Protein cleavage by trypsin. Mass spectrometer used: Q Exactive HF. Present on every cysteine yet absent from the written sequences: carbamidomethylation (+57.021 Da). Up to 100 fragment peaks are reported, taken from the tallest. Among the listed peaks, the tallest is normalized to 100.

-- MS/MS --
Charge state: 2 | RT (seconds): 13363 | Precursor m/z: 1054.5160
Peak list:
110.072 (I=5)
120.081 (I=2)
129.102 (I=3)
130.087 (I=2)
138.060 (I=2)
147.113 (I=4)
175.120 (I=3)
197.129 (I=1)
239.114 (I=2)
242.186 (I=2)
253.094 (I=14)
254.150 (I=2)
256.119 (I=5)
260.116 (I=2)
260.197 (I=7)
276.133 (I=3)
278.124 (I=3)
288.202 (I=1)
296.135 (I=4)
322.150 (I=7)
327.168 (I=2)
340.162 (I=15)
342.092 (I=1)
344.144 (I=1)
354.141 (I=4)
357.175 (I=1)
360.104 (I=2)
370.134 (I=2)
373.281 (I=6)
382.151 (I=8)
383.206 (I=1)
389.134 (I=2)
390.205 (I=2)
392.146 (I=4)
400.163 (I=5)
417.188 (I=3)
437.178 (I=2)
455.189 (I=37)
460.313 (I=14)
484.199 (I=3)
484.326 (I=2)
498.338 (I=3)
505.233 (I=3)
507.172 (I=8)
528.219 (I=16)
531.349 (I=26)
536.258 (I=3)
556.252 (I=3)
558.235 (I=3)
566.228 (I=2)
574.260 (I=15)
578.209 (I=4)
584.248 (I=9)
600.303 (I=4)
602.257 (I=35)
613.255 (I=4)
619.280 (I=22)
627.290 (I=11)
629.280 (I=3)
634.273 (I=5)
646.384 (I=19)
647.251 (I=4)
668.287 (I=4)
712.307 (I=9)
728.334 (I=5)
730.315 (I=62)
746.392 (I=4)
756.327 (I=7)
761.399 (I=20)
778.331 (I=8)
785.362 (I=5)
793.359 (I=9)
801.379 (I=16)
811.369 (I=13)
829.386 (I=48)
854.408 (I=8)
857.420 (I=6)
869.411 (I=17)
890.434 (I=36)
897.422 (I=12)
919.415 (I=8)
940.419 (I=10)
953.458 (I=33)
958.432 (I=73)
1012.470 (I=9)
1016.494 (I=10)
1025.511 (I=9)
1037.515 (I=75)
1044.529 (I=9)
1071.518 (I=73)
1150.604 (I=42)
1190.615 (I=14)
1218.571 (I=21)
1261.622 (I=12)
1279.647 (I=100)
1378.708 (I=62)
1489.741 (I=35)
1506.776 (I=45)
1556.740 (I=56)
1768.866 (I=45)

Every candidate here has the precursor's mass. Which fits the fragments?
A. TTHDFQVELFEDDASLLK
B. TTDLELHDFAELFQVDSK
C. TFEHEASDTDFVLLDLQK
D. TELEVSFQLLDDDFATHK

Selected: A, TTHDFQVELFEDDASLLK.

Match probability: 99%
Labelled peaks: 110.072 H immonium, 120.081 F immonium, 129.102 y1-H2O, 130.087 y1-NH3, 147.113 y1, 239.114 TH internal, 242.186 y2-H2O, 253.094 HD internal, 260.197 y2, 276.133 FQ internal, 322.150 b3-H2O, 340.162 b3, 342.092 EDD-H2O internal, 354.141 THD internal, 357.175 QVE internal, 360.104 EDD internal, 373.281 y3, 390.205 ELF internal, 392.146 FED internal, 400.163 HDF internal, 437.178 b4-H2O, 455.189 b4, 460.313 y4, 505.233 LFED internal, 507.172 FEDD internal, 528.219 HDFQ internal, 531.349 y5, 536.258 b9++, 574.260 a5, 584.248 b5-H2O, 602.257 b5, 646.384 y6, 712.307 b6-H2O, 730.315 b6, 761.399 y7, 811.369 b7-H2O, 829.386 b7, 890.434 y8, 940.419 b8-H2O, 953.458 y16++, 958.432 b8, 1037.515 y9, 1071.518 b9, 1150.604 y10, 1218.571 b10, 1261.622 y11-H2O, 1279.647 y11, 1378.708 y12, 1489.741 y13-NH3, 1506.776 y13, 1768.866 y15